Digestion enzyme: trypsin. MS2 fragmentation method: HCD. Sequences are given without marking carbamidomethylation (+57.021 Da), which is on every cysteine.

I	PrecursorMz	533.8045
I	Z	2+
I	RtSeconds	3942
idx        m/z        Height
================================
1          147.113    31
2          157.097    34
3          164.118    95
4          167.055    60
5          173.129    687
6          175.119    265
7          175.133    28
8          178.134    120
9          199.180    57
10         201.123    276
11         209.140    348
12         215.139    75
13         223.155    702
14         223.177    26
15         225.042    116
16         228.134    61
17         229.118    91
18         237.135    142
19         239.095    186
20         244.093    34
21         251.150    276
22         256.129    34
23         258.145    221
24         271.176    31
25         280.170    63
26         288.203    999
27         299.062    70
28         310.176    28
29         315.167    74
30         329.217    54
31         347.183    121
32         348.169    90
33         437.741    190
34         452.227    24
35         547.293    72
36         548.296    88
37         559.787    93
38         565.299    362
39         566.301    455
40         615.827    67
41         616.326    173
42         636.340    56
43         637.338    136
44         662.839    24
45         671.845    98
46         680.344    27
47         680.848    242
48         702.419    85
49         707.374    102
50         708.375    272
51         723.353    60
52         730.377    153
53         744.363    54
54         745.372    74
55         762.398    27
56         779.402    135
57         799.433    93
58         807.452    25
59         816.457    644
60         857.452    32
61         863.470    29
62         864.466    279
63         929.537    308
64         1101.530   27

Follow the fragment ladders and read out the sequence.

The precursor ion at m/z 533.8045 carries charge 2+, so its neutral mass is 1065.594 Da.

Starting from water plus a proton (19.018), the y series reads from the C-terminus:
y1 175.119: +156.101 = R
y2 288.203: +113.084 = L/I
y 702.419: +414.216 = a gap that this step does not resolve
y 816.457: +114.038 = N
y 929.537: +113.080 = L/I
MH+ exceeds the last y ion by 137.06, corresponding to H

Take a proton (1.007) as the start and read the b series from the N-terminus:
b2 251.150: +250.143 = a gap consistent with H + L/I
b4 452.227: +201.077 = a gap consistent with N + S
b5 565.299: +113.072 = L/I
b7 779.402: +214.103 = a gap consistent with D + V
Remainder from the last b ion to MH+ minus water: 269.19 = a gap consistent with L/I + R

b 452.227 plus y 702.419 differs from the neutral mass plus two protons by 87.04 = S

Result: HLNSL[214.103 Da]LR, incomplete where a mass is shown. L stands for leucine or isoleucine, which have the same mass.

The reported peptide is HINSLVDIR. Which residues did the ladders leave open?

214.103: VD, 214.095 by calculation
The whole peptide comes to 1065.593 Da, against 1065.594 measured.

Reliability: high
Peak labels:
m/z 175.119: y1
m/z 288.203: y2
m/z 702.419: y6
m/z 816.457: y7
m/z 929.537: y8
m/z 251.150: b2
m/z 452.227: b4
m/z 565.299: b5
m/z 779.402: b7
m/z 271.176: y2-NH3
m/z 799.433: y7-NH3
m/z 347.183: b3-H2O
m/z 348.169: b3-NH3
m/z 547.293: b5-H2O
m/z 437.741: b8-H2O 2+
m/z 223.155: a2
m/z 173.129: int. SL-CO
m/z 201.123: int. SL
m/z 228.134: int. IN
m/z 229.118: int. DI
m/z 315.167: int. INS